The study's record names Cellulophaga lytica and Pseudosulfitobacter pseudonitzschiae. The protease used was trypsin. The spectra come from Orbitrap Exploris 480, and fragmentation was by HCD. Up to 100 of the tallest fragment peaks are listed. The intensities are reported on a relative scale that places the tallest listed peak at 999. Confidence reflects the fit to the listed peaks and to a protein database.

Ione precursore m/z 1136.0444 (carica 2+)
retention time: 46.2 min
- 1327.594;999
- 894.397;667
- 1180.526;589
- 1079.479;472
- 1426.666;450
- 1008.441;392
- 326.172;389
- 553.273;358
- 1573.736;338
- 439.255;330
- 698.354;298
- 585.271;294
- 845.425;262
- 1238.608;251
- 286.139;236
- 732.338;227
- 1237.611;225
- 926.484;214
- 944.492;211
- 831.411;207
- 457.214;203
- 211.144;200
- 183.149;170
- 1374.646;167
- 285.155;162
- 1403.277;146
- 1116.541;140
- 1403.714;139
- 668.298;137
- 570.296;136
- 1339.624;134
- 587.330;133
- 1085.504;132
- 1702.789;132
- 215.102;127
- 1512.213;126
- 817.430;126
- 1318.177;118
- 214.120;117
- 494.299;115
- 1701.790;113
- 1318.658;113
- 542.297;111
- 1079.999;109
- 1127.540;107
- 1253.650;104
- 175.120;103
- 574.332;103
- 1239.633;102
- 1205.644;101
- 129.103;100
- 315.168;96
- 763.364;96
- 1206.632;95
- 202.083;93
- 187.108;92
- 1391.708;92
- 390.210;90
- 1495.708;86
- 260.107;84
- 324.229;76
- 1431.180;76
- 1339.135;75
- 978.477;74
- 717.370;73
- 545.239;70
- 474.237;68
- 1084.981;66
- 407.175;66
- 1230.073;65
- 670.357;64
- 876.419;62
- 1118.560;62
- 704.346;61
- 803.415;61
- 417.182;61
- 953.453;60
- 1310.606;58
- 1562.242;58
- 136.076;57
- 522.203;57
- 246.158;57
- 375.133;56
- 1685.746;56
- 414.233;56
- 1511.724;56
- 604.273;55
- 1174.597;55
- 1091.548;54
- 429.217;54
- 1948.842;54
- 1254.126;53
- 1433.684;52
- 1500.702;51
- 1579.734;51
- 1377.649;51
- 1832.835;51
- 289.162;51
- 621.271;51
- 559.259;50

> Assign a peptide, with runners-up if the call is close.
1. LPLDMQFVFTANPEDYTNR [99%]

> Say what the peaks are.
y11 1327.594
y7 894.397
y10 1180.526
y9 1079.479
y12 1426.666
y8 1008.441
int(PLD) 326.172
y4 553.273
y13 1573.736
b4 439.255
b6 698.354
int(PLDMQ) 585.271
b7 845.425
int(PLDMQF) 732.338
b8-H2O 926.484
b8 944.492
int(PLDM) 457.214
b2 211.144
a2 183.149
y5 668.298
b5 570.296
y14 isotope 1702.789
a7 817.430
y14 1701.790
prec-NH3^2 1127.540
y1 175.120
y3 390.210
int(MQ) 260.107
b3 324.229
int(MQF) 407.175
a6 670.357
Y immonium 136.076
int(DMQF) 522.203
int(DMQ) 375.133
b10-H2O 1174.597
y15 1832.835
y2 289.162